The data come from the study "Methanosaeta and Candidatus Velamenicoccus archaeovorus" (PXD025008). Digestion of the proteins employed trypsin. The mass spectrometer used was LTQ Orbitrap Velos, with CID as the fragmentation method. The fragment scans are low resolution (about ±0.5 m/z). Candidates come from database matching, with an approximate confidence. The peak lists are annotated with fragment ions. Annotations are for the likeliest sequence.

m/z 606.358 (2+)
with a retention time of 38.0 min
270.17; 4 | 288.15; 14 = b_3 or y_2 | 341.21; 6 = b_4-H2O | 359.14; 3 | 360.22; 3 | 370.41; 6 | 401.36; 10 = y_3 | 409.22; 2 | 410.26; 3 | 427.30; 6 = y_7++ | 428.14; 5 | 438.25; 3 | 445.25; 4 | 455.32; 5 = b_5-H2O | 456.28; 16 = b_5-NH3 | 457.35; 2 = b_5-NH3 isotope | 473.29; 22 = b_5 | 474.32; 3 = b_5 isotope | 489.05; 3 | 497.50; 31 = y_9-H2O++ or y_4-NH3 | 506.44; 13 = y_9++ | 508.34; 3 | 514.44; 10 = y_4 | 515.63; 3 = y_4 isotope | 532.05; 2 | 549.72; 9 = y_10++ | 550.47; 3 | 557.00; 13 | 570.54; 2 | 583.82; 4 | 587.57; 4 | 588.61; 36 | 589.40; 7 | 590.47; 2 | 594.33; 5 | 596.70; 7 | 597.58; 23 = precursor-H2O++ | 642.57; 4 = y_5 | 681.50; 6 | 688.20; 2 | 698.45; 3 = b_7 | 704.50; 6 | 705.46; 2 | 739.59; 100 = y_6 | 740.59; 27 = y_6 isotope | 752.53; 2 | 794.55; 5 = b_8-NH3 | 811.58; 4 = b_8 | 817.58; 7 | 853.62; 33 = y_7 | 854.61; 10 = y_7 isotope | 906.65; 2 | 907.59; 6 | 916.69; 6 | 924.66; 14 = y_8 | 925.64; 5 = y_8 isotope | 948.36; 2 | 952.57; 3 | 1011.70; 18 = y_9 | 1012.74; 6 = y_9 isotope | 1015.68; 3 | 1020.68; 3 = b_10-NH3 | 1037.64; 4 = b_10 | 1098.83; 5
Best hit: ISSANPQLILR
Reliability: 0.99
Chemical formula: C53H94N16O16
Precursor neutral mass: 1210.701 Da